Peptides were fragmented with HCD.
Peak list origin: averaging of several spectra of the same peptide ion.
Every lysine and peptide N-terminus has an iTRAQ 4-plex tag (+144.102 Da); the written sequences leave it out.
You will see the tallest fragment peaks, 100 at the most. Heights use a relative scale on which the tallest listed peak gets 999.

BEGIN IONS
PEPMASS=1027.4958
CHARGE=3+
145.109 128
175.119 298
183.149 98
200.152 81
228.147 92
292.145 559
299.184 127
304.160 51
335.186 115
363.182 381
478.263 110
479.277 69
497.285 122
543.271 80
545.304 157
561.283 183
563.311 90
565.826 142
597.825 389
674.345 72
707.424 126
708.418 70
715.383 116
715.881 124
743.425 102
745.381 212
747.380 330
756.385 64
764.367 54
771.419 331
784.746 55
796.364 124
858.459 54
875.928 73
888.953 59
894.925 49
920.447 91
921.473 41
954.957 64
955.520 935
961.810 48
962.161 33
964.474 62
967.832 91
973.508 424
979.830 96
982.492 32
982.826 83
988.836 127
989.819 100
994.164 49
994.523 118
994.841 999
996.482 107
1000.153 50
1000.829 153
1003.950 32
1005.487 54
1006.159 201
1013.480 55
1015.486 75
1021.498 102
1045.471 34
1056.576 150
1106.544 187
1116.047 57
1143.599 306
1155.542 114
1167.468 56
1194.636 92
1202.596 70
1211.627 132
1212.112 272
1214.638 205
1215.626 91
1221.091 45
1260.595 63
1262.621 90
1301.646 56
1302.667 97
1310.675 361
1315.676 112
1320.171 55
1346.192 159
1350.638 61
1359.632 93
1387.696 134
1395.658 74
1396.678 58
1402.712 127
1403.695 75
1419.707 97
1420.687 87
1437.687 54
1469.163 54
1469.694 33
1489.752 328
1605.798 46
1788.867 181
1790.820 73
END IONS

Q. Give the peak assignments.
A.
175.12 → y1
304.16 → y2
545.30 → y4
674.35 → y5
745.38 → y6
858.46 → y7
955.52 → y8
478.26 → y8^2
1056.58 → y9
1143.60 → y10
1214.64 → y11
1315.68 → y12
1402.71 → y13
1489.75 → y14
1788.87 → y17
894.93 → y17^2
1155.54 → y21^2
1260.60 → y23^2
1359.63 → y25^2
292.15 → b1
363.18 → b2
561.28 → b4
771.42 → b6
563.31 → b9^2
796.36 → b13^2
1106.54 → y21-98^2
1211.63 → y23-98^2
1310.68 → y25-98^2
1350.64 → y25-18^2
1346.19 → y26-98^2
299.18 → b2-64
497.29 → b4-64
543.27 → b4-18
707.42 → b6-64
1194.64 → b10-98
597.83 → b10-98^2
747.38 → b13-98^2
920.45 → b17-98^2
1003.95 → b18-18^2
335.19 → a2
743.43 → a6
994.84 → parent-98^3
1006.16 → parent-64^3
1021.50 → parent-18^3
145.11 → intact tag
708.42 → b6-64 13C
1212.11 → y23-98^2 13C
1215.63 → y11 13C
1403.70 → y13 13C

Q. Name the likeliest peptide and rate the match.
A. M[+15.9949]APTPIPTRS[+79.9663]PSDSSTASTPIAEQIER, 98%

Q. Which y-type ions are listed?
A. y1, y2, y4, y5, y6, y7, y8, y9, y10, y11, y12, y13, y14, y17, y21, y23 and y25.

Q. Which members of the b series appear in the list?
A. b1, b2, b4, b6, b9 and b13.